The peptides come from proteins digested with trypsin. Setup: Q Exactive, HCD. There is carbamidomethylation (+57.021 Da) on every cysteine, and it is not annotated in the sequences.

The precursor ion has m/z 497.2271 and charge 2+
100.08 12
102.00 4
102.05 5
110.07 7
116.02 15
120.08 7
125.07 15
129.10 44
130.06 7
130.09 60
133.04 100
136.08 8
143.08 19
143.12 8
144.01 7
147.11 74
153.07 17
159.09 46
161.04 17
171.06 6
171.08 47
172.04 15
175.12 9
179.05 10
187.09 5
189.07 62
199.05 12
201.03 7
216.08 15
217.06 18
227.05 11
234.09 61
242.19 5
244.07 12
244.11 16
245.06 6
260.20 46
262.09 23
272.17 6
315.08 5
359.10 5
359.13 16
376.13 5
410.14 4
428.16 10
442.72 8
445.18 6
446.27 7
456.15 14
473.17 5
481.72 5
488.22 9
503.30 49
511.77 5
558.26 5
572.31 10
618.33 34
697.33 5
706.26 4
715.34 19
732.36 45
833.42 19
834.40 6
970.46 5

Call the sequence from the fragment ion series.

The 2+ precursor at m/z 497.2271 corresponds to a neutral mass of 992.440 Da.

y series, read from the C-terminus, beginning at water plus a proton (19.018):
y1 147.11: +128.09 = K
y2 260.20: +113.09 = L/I
y3 446.27: +186.07 = W
y4 503.30: +57.03 = G
y5 618.33: +115.03 = perhaps D
y6 732.36: +114.03 = N
y7 833.42: +101.06 = T
Final y -> MH+: 160.03 = C(+57.02)

Take a proton (1.007) as the start and read the b series from the N-terminus:
b2 262.09: +261.08 = a gap consistent with C(+57.02) + T, or M(+15.99) + N
b3 376.13: +114.04 = N

That gives CTN{115.03}GWLK; these steps do not settle the rest. Leu and Ile weigh the same, so both are written L.

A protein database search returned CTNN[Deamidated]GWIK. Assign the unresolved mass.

115.03: N[Deamidated], 115.027 by calculation
The peptide's calculated mass is 992.439 Da.

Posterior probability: 99%
Fragment ions:
147.11 y1
260.20 y2
446.27 y3
503.30 y4
618.33 y5
732.36 y6
833.42 y7
262.09 b2
376.13 b3
129.10 y1-H2O
130.09 y1-NH3
242.19 y2-H2O
715.34 y6-NH3
244.07 b2-H2O
133.04 a1
234.09 a2
488.22 precursor-H2O(2+)
244.11 int. GW
359.13 int. N[Deamidated]GW
159.09 immonium W